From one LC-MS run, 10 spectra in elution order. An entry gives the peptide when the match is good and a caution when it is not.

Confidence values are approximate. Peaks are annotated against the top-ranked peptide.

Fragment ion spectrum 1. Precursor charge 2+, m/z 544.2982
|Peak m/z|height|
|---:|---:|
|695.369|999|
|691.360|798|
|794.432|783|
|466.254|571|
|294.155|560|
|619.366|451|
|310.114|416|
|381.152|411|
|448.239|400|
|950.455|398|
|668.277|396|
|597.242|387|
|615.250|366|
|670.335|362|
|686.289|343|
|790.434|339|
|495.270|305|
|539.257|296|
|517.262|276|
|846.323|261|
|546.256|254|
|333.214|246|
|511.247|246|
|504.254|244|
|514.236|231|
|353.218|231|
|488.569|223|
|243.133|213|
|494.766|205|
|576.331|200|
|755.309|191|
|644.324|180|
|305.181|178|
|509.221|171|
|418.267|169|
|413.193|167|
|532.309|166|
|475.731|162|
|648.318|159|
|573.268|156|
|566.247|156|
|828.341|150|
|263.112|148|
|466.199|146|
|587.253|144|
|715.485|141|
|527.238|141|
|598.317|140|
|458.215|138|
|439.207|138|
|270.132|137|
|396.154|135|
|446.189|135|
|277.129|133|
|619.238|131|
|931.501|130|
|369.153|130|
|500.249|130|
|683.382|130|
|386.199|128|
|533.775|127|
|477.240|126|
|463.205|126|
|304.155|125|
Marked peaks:
305.18 → y3 +GTK
418.27 → y4 +I
532.31 → y5 +N
695.37 → y6 +Y
794.43 → y7 +V
931.50 → y8 +H
466.25 → y8++
494.77 → y9++ +G
294.16 → b3 +VGH
670.34 → b6 +VYN
Proposed peptide: VGHVYNIGTK
ID confidence: near certain
Chemical formula: C49H78N14O14 | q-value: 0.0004 | Species: Arabidopsis thaliana

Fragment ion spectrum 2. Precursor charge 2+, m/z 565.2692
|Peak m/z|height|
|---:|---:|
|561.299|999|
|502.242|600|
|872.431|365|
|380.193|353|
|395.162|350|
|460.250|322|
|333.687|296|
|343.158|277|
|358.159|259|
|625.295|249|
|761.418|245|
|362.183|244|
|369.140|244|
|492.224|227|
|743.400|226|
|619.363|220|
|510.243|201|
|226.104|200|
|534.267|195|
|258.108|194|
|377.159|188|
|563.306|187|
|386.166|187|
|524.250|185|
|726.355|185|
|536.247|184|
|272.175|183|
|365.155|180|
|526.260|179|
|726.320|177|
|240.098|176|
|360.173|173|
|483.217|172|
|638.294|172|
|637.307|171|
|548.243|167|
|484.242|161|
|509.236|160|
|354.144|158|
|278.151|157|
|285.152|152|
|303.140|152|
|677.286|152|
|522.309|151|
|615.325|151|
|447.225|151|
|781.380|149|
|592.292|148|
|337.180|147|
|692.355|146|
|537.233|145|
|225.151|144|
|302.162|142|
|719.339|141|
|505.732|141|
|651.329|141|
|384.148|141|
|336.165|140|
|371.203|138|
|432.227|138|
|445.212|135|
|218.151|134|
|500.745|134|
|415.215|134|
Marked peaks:
278.15 → y2 +MK
415.22 → y3 +H
502.24 → y4 +S
615.33 → y5 +I
743.40 → y6 +Q
872.43 → y7 +E
500.75 → y8++ +Q
258.11 → b2 +EQ
492.22 → b8++
484.24 → y4-H2O
726.36 → y6-NH3
240.10 → b2-H2O
369.14 → b3-H2O
483.22 → b8-H2O++
386.17 → internal-QEQ
Proposed peptide: EQEQISHMK
ID confidence: near certain
Chemical formula: C46H76N14O17S | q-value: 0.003 | Species: Arabidopsis thaliana

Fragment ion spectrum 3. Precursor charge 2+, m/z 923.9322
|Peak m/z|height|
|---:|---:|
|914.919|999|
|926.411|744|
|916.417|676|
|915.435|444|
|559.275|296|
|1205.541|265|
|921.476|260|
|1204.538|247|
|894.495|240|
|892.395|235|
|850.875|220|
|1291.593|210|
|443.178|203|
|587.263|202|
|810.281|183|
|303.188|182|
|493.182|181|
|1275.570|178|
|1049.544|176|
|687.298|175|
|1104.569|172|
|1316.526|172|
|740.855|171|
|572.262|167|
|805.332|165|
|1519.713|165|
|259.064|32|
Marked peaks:
687.30 → y5
1204.54 → y10
572.26 → b6
1275.57 → b13
914.92 → p-H2O++
1205.54 → y10 isotope
Proposed peptide: TEGQGVADVVFGDYDFK
ID confidence: toss-up

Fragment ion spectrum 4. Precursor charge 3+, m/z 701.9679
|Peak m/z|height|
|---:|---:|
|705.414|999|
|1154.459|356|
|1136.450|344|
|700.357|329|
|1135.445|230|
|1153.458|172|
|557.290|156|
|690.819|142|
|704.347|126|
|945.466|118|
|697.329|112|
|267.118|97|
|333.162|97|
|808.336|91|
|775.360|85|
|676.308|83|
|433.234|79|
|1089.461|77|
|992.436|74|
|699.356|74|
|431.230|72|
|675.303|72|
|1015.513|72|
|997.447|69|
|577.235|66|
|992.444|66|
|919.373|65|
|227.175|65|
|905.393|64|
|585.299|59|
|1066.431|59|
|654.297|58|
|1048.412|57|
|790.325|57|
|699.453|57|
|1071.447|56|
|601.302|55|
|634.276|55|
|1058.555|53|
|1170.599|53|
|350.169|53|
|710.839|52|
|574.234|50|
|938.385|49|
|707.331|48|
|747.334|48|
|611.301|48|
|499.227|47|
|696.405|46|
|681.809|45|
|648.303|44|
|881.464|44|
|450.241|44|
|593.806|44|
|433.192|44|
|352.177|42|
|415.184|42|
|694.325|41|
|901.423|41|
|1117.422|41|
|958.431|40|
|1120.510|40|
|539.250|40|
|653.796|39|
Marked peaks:
539.25 → y4
747.33 → y6 +HA
992.44 → y9 +TSG
1120.51 → y10 +Q
653.80 → y11++ +W
905.39 → y15++
267.12 → a2
654.30 → y11++ isotope
Proposed peptide: MYNM[Oxidation]ELWQTSGHADNYK
ID confidence: likely

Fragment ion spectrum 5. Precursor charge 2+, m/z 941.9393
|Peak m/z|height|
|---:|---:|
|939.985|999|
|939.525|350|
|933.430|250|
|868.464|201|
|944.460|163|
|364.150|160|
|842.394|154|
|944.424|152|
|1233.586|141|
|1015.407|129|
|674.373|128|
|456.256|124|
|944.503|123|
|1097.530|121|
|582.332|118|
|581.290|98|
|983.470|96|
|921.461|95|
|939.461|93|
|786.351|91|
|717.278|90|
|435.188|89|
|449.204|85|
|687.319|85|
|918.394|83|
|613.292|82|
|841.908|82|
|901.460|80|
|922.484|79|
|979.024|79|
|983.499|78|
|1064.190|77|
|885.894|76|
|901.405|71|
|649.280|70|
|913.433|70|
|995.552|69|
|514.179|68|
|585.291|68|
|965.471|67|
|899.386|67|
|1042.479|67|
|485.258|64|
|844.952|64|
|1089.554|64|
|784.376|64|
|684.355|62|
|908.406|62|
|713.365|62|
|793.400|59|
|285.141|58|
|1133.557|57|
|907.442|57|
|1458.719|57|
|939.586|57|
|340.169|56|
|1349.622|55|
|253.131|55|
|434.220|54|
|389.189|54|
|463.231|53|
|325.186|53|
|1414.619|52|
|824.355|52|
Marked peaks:
582.33 → y4
868.46 → y8
983.50 → y9 +N[Deamidated]
1097.53 → y10 +N
1349.62 → y12 +DH
841.91 → y15++ +YAV
364.15 → b3 +AEY
435.19 → b4 +A
649.28 → b6 +VD
786.35 → b7 +H
1015.41 → b9 +NN[Deamidated]
1414.62 → b14
965.47 → y9-H2O
933.43 → p-NH3++
449.20 → internal-YAVD
Proposed peptide: AEYAVDHNN[Deamidated]GTGALFFR
ID confidence: near certain
Chemical formula: C84H119N23O27

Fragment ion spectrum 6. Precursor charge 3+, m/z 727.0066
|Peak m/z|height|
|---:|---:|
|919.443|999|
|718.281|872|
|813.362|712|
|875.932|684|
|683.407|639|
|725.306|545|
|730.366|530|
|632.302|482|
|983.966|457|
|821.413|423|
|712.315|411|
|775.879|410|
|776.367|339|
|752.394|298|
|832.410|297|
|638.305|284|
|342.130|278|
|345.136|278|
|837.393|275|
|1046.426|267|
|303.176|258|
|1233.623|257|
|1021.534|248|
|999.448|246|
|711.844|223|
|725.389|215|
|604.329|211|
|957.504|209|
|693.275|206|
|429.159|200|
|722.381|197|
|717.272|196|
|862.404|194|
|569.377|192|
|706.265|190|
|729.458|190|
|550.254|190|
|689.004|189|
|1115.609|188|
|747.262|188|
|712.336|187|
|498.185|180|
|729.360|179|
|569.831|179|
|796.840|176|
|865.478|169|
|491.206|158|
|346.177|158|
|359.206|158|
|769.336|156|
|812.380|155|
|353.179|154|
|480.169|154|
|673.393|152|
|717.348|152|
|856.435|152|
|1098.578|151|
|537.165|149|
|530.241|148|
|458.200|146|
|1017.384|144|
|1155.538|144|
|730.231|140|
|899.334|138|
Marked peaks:
303.18 → y2 +QR
776.37 → y6
638.31 → y10++
711.84 → y11++ +F
775.88 → y12++ +Q
832.41 → y13++ +I
875.93 → y14++ +S
919.44 → y15++ +S
983.97 → y16++ +E
342.13 → b3 +DPE
429.16 → b4 +S
498.19 → b5-H2O
Proposed peptide: DPESSIQFVEN[Deamidated]RPFNDQR
ID confidence: very likely
Chemical formula: C93H139N27O34 | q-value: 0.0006

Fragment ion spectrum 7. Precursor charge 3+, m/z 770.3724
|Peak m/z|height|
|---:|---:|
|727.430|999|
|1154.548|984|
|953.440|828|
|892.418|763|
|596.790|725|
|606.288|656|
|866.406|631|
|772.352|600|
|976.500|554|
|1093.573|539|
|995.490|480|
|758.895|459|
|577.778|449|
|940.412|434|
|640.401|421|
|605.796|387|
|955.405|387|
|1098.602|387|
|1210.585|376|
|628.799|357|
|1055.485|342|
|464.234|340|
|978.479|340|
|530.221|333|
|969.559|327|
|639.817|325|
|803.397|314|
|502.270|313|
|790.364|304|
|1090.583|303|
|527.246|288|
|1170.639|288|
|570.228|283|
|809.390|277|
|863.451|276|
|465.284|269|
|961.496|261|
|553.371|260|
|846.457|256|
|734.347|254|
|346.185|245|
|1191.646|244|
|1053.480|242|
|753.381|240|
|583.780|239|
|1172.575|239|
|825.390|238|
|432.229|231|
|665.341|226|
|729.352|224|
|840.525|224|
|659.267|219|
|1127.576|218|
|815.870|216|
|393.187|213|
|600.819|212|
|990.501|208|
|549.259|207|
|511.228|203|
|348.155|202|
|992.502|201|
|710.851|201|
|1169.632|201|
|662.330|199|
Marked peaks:
825.39 → y7
940.41 → y8 +D
527.25 → y9++ +L
790.36 → y13++
729.35 → b6
892.42 → b7 +Y
1055.49 → b8 +Y
1154.55 → b9 +V
577.78 → b9++
815.87 → b13++
953.44 → y16-H2O++
Proposed peptide: RVESEQYYVTLDM[Oxidation]FVADAR selected as M+1
ID confidence: likely

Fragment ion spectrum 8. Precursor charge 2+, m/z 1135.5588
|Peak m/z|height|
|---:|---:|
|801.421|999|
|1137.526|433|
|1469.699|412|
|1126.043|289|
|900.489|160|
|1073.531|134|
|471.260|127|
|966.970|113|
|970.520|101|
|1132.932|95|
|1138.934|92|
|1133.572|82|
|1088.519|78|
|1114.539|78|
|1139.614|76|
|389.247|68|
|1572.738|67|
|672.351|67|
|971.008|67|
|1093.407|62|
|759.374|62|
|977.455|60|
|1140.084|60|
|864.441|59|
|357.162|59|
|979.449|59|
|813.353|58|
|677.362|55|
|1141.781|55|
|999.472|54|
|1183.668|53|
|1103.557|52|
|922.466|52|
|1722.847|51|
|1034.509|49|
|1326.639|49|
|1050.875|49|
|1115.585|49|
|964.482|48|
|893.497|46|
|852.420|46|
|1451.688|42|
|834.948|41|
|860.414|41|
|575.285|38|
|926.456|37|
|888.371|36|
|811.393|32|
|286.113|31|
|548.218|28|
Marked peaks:
389.25 → y3 +LTR
801.42 → y6 +PEW
900.49 → y7 +V
999.47 → b9
1469.70 → b13
864.44 → b8-CH4SO
1451.69 → b13-H2O
1103.56 → p-CH4SO++
Proposed peptide: PLAELM[Oxidation]QEANQEVPEWLTR
ID confidence: long shot

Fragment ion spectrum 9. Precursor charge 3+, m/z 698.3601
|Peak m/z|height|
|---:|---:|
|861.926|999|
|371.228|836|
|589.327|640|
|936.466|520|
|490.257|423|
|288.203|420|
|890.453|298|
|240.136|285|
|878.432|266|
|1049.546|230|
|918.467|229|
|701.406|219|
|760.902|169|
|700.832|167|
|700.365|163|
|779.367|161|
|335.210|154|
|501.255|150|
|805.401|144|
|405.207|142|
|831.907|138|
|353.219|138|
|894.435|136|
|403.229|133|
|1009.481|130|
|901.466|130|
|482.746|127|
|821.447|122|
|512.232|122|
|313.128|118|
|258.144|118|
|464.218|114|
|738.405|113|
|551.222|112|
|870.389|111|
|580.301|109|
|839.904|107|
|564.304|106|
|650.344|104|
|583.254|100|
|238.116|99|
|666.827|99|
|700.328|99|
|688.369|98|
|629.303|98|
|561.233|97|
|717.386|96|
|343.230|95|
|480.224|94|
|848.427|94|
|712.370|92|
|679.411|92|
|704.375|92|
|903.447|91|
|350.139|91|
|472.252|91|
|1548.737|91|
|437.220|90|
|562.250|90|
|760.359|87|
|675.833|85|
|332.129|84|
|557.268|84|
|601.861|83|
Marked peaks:
288.20 → y2 +LR
403.23 → y3 +D
490.26 → y4 +S
589.33 → y5 +V
890.45 → y8 +ETA
861.93 → y16++
918.47 → y17++ +I
258.14 → b2 +EK
371.23 → b3 +I
666.83 → b12++
903.45 → b17++
472.25 → y4-H2O
437.22 → y8-NH3++
240.14 → b2-H2O
353.22 → b3-H2O
894.44 → b17-H2O++
343.23 → a3
Proposed peptide: EKIPAEIASEIETAVSDLR with a sodium ion in place of a proton (+21.982 Da) (unlocalised)
ID confidence: toss-up

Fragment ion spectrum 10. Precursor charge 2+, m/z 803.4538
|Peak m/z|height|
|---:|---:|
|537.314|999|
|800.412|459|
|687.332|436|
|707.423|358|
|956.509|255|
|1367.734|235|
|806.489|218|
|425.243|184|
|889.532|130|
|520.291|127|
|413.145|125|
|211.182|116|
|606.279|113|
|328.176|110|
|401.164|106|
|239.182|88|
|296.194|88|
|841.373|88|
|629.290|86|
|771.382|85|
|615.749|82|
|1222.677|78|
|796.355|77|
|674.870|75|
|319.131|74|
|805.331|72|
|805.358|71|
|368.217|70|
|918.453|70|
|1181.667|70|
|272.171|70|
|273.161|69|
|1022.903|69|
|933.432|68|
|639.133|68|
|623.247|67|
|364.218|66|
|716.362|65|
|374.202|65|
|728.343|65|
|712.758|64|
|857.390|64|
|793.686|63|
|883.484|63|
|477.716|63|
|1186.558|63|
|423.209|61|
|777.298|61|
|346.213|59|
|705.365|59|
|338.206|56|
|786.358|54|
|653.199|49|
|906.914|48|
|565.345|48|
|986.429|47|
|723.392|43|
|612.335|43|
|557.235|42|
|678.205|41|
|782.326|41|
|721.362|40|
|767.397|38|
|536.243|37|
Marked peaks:
272.17 → y2 +PR
537.31 → y5 +PPA
707.42 → y7 +GI
806.49 → y8 +V
1181.67 → y11 +FDL
1367.73 → y13 +GE
296.19 → b3 +[Delta:H(2)C(2)]-VLG
425.24 → b4 +E
687.33 → b6 +FD
800.41 → b7 +L
956.51 → b9 +VG
520.29 → y5-NH3
211.18 → a2
Proposed peptide: [Delta:H(2)C(2)]-VLGEFDLVGIPPAPR
ID confidence: very likely
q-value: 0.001

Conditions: The sample was prepared from Arabidopsis thaliana. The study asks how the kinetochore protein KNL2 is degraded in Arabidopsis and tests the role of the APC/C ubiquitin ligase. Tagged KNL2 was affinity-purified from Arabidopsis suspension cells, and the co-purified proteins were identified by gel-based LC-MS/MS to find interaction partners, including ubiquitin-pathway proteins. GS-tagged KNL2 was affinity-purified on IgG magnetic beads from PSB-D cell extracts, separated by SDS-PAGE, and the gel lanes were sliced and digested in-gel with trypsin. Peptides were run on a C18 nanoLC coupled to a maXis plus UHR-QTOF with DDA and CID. Experimental condition: extract: IgG bead affinity purification, in-gel tryptic digest. Proteolysis was carried out with trypsin. Which instrument? maXis.